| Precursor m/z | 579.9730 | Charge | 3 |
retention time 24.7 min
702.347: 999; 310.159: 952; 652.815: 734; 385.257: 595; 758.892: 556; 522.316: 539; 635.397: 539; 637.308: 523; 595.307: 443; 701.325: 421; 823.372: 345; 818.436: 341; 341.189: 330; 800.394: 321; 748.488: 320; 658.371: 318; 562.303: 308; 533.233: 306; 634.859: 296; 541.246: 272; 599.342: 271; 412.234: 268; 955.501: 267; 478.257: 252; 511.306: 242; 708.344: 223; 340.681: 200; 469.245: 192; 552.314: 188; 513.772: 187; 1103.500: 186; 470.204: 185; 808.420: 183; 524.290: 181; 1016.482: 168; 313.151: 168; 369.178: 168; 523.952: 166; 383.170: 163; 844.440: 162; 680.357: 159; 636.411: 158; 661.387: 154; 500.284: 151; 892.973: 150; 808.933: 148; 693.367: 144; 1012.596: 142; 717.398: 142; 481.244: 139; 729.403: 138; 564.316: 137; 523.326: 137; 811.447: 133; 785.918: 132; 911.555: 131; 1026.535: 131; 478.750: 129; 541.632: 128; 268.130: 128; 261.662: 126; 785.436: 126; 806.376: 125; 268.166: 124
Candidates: {"DK(bio)AGQTYILHPLR": 0.90}
Mods: biotinylation on K2; Theoretical neutral mass: 1736.9032 Da; Share of listed intensity explained: 21%; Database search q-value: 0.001; Protein match: GTP pyrophosphokinase (BHS09_06730, A0A4Y6CPK9); Residues: 20-32; Order not fixed by the main ion series: G4-Q5, P11-R13
Fragment assignments: y(3)+ (385.257) | y(4)+ (522.316) | y(5)+ (635.397) | y(6)+ (748.488) | y(11)++ (634.859) | b(3)+ (541.246) | y(10)++ (599.342) | b(2)+ (470.204) | y(8)+ (1012.596) | y(7)+ (911.555) | y(12)+++ (541.632) | y(4)++ (261.662)

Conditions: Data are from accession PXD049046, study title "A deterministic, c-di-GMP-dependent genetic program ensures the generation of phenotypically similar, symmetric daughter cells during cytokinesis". Organism: Myxococcus xanthus. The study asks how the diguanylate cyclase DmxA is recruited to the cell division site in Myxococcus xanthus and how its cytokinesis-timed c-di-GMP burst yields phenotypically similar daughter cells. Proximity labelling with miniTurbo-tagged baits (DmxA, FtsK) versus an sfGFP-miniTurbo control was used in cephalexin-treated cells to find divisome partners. Cells with biotin 100 µM and cephalexin 35 µg/ml for 4 h; RIPA lysis, streptavidin bead enrichment, on-bead trypsin digest, C18 desalting; nanoLC C18 40 min gradient, Orbitrap Exploris 480, data-dependent acquisition. Recorded for this sample: material: cells; treatment: biotin 100 µM and cephalexin 35 µg/ml; time: 4 h; medium: 1% CTT liquid medium; extract: streptavidin enrichment of biotinylated proteins, on-bead tryptic digest. Enzymatic digestion was performed using trypsin. MS2 spectra: HCD, acquired on Orbitrap Exploris 480.